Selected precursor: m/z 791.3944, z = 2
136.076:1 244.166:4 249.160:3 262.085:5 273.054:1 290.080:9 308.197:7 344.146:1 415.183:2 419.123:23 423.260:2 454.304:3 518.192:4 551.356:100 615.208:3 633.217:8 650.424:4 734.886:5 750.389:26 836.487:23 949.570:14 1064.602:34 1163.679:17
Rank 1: C[Carbamidomethyl]EEVDIDAVPPLPK, probability 99%
Modifications: carbamidomethylation on C1; Chemical formula: C69H112N16O24S; Calculated mass: 1580.7756 Da; Bonds covered: 9 of 13; Source protein: Mimecan (OGN, P20774); Position in protein: 106-119; Protein's organism: Homo sapiens; Measured neutral mass: 1580.774 Da
Ions assigned: y5 551.36, y10 1064.60, b3 419.12, y8 836.49, y11 1163.68, y9 949.57, b2 290.08, b5 633.22, internal-PPL 308.20, a2 262.09, y2 244.17, y6 650.42, b4 518.19, y4 454.30, b5-H2O 615.21, internal-DIDA 415.18, internal-EVD 344.15

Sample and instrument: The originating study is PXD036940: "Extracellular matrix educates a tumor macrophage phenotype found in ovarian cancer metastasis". Sample species: Homo sapiens. Decellularized tissue sections; ECM enriched, solubilized in 8 M urea, reduced, alkylated, Lys-C and trypsin digested; label-free nanoUPLC-MS/MS (Orbitrap), Mascot search. Conditions of this sample: clinical group: ovarian cancer metastasis; extract: ECM enrichment, urea solubilization, trypsin digest. Proteins were proteolysed with trypsin. Spectra were acquired on Q Exactive.